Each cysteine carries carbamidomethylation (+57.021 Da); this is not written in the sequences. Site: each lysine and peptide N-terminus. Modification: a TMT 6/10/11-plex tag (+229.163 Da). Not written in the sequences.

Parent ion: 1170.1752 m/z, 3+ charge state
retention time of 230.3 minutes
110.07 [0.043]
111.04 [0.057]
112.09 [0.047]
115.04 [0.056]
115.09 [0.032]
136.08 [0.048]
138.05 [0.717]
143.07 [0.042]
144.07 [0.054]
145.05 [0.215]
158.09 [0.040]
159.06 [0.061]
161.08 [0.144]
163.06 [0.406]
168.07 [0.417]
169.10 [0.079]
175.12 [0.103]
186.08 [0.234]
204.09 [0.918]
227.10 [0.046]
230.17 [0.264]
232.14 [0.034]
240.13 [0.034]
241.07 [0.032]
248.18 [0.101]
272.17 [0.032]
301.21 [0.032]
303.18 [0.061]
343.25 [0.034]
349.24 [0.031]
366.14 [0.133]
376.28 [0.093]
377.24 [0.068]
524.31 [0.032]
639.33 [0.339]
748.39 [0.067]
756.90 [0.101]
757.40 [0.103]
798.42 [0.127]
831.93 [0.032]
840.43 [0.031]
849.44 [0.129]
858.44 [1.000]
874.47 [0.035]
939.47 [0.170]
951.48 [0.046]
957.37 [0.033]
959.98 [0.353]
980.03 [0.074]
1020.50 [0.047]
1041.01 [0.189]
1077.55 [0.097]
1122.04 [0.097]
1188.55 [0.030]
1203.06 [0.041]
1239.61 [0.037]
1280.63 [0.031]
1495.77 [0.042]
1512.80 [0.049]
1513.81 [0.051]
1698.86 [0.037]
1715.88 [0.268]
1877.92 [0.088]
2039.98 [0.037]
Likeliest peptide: FFDGLNTSVAGR with an N-glycan of about 1996 Da, composition not settled (90%)
Observed mass: 3507.504 Da
Ions assigned:
* 112.09 = imm(R-17)
* 138.05 = HexNAc fragment
* 144.07 = HexNAc fragment
* 158.09 = y1-17
* 168.07 = HexNAc-2H2O
* 175.12 = y1
* 186.08 = HexNAc-H2O
* 204.09 = HexNAc
* 230.17 = cleaved tag
* 232.14 = y2
* 303.18 = y3
* 349.24 = a1
* 366.14 = HexHexNAc
* 377.24 = b1
* 524.31 = b2
* 639.33 = b3
* 756.90 = Y0^2
* 757.40 = Y0^2 13C
* 858.44 = Y1^2
* 874.47 = y9
* 959.98 = Y2^2
* 1041.01 = Y3^2
* 1122.04 = Y4^2
* 1203.06 = Y5^2
* 1512.80 = Y0
* 1513.81 = Y0 13C
* 1715.88 = Y1

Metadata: The sample originates from Chlamydomonas reinhardtii. Experimental condition: method: TMT 6-plex, Q Exactive Plus. Protein cleavage by trypsin. The fragmentation method was HCD.